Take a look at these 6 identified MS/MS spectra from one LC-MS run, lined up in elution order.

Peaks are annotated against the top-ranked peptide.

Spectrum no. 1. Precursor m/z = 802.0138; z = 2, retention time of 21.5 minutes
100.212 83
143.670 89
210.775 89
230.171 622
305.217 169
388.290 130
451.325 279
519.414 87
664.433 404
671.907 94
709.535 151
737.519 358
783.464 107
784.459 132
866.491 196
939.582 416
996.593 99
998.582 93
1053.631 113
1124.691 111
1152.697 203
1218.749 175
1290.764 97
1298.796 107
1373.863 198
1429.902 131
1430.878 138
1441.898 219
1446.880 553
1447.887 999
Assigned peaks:
  451.325 y1
  664.433 y4
  866.491 y6
  737.519 b1
  939.582 b3
  996.593 b4
  1053.631 b5
  1152.697 b6
  709.535 a1
  1124.691 a6
  305.217 intact tag
What it could be:
#1 [TMTpro]-K[TMTpro]SDGGVK[TMTpro] (very likely, 90%)
Intensity explained: 38% | From protein: Calcium/calmodulin-dependent protein kinase type II subunit gamma (Camk2g, Q923T9)

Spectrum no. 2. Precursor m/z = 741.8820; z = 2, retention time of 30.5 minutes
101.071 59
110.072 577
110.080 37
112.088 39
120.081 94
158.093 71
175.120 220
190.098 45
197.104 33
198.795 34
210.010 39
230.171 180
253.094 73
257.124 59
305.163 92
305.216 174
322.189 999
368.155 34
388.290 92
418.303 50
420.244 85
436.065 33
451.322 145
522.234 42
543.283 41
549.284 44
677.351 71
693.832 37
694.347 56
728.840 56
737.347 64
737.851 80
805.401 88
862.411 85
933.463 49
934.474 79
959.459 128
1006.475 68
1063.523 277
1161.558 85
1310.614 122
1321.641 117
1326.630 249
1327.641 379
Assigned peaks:
  175.120 y1
  322.189 y2
  934.474 y7
  1063.523 y8
  420.244 b1
  549.284 b2
  677.351 b3
  805.401 b4
  933.463 b5
  1161.558 b7
  158.093 y1-17
  305.163 y2-17
  257.124 int. QQ
  101.071 Imm-Q
  112.088 Imm-R-17
  120.081 Imm-F
  305.216 intact tag
What it could be:
#1 [TMTpro]-DEQQQLDFR (near certain, 99%)
Intensity explained: 47% | From protein: Inactive tyrosine-protein kinase 7 (Ptk7, Q8BKG3)

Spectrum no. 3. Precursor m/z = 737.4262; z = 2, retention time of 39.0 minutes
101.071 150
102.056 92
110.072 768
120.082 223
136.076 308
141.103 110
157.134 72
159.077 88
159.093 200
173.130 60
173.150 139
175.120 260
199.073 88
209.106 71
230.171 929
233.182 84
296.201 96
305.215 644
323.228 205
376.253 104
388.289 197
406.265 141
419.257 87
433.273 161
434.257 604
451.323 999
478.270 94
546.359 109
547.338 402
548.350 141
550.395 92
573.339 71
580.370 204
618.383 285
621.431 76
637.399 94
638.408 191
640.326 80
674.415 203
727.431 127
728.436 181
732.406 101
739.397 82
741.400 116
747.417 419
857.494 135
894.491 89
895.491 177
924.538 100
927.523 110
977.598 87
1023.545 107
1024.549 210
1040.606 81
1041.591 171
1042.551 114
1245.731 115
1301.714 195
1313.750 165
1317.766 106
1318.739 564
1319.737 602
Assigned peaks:
  451.323 y1
  580.370 y2
  727.431 y3
  927.523 y5
  1040.606 y6
  434.257 b1
  547.338 b2
  618.383 b3
  747.417 b4
  894.491 b5
  1023.545 b6
  406.265 a1
  728.436 prec-18^2+
  102.056 Imm-E
  120.082 Imm-F
  305.215 intact tag
What it could be:
#1 [TMTpro]-ELAEFEK[TMTpro] (near certain, 99%)
Intensity explained: 36% | From protein: Thialysine N-epsilon-acetyltransferase (Sat2, Q6P8J2)

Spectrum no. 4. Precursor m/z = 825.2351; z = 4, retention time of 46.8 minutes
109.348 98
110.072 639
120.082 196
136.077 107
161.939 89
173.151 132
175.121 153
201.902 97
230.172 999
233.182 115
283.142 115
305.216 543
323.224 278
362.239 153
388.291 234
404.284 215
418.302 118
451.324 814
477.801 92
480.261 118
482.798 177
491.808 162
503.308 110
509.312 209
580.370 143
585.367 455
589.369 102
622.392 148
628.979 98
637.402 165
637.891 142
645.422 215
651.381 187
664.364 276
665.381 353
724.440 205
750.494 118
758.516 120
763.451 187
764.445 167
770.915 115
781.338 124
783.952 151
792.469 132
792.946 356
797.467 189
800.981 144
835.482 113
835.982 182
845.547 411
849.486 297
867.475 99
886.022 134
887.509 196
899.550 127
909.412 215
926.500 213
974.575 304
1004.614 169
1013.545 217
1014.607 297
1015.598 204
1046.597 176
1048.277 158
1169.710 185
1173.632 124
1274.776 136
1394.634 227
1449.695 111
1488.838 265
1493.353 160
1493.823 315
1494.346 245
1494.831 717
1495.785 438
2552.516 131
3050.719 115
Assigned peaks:
  451.324 y1
  580.370 y4^2+
  1274.776 y5
  637.891 y5^2+
  800.981 y8^2+
  886.022 y10^2+
  362.239 b1
  509.312 b2
  622.392 b3
  1169.710 b5
  585.367 b5^2+
  665.381 b6^2+
  764.445 b8^2+
  792.946 b9^2+
  849.486 b10^2+
  792.469 y8-17^2+
  783.952 b9-18^2+
  120.082 Imm-F
  305.216 intact tag
What it could be:
#1 [TMTpro]-GFLK[TMTpro]DC[Carbamidomethyl]PTGILNVDEFK[TMTpro]K[TMTpro] (near certain, 99%)
Intensity explained: 29% | From protein: Neuron-specific calcium-binding protein hippocalcin (Hpca, P84075)
Probably co-isolated: [TMTpro]-AVGLISHVLEQNQEGDAAYR, 3+, precursor 825.44. Ions: y1 175.121, y4 480.261, b5 758.516, b6 845.547, y8 909.412

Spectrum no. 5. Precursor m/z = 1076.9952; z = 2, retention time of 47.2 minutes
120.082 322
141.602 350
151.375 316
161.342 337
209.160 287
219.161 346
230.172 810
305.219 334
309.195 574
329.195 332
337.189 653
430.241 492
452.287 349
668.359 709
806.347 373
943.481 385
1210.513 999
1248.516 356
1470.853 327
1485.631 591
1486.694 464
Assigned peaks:
  329.195 y3
  430.241 y4
  806.347 y7
  1210.513 y10
  1485.631 y12
  452.287 b1
  668.359 b3
  943.481 b5
  120.082 Imm-F
What it could be:
#1 [TMTpro]-FTDFQPFC[Carbamidomethyl]C[Carbamidomethyl]SETGPR (very likely, 90%)
Intensity explained: 47% | From protein: Serine/threonine-protein phosphatase 6 regulatory subunit 2 (Ppp6r2, Q8R3Q2)

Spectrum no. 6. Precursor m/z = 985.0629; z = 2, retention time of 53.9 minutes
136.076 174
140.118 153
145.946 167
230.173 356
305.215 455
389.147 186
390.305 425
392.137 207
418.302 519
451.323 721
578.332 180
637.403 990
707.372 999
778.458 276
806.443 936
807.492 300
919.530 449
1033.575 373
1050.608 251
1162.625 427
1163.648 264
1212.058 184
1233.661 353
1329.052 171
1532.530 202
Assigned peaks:
  451.323 y1
  637.403 y2
  1050.608 y6
  418.302 b1
  578.332 b2
  707.372 b3
  806.443 b4
  919.530 b5
  1033.575 b6
  1162.625 b7
  1233.661 b8
  390.305 a1
  305.215 intact tag
What it could be:
#1 [TMTpro]-IC[Carbamidomethyl]EVINEAVWK[TMTpro] (near certain, 99%)
Intensity explained: 73% | From protein: Tripeptidyl-peptidase 2 (Tpp2, Q64514)

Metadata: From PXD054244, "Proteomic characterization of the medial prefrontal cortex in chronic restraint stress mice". The specimen is from Mus musculus. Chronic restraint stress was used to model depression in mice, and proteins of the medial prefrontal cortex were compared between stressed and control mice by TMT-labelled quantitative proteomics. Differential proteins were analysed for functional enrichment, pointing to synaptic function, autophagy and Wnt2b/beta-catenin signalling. Sample conditions: material: medial prefrontal cortex. The proteins had been digested by trypsin. Mass spectrometer used: Orbitrap Fusion Lumos.